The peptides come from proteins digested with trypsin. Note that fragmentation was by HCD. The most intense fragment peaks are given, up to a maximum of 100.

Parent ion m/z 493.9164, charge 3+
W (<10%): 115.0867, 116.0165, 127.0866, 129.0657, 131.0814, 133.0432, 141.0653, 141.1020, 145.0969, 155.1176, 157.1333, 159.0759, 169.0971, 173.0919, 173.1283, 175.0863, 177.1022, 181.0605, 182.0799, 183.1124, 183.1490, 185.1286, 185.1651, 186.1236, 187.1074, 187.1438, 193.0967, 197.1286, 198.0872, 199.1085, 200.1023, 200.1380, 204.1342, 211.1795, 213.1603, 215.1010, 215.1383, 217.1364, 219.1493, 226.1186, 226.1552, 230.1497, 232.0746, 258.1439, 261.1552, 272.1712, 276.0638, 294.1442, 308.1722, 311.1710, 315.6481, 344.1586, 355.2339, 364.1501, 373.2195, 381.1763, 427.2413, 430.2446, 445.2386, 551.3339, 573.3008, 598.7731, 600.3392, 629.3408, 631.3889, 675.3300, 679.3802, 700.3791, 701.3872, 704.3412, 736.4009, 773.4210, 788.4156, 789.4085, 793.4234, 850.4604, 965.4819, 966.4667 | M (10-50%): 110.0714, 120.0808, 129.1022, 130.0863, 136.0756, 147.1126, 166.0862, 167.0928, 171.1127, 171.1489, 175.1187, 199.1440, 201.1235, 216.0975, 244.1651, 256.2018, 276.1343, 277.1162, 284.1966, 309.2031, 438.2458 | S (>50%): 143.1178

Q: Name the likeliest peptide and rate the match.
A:
* (+57.02)-IIAC(+57.02)DGGGGALGHPK (probable, 90%)

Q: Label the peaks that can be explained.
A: {"110.0714": "immonium H", "129.1022": "y1-H2O", "130.0863": "y1-NH3", "133.0432": "immonium C(cam)", "143.1178": "a1", "147.1126": "y1", "171.1127": "b1", "226.1552": "y2-H2O", "244.1651": "y2", "256.2018": "a2", "284.1966": "b2", "308.1722": "int LGH", "355.2339": "b3", "438.2458": "y4", "551.3339": "y5", "598.7731": "y13++", "679.3802": "y7", "736.4009": "y8", "793.4234": "y9", "850.4604": "y10", "965.4819": "y11"}

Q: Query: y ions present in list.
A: y1, y2, y4, y5, y7, y8, y9, y10, y11 and y13.

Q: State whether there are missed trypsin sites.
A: Missed cleavages: none.

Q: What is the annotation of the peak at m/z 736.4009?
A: Peak m/z 736.4009 -> y8: the last 8 residues (GGALGHPK), charge 1+.

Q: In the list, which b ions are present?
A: b1, b2 and b3.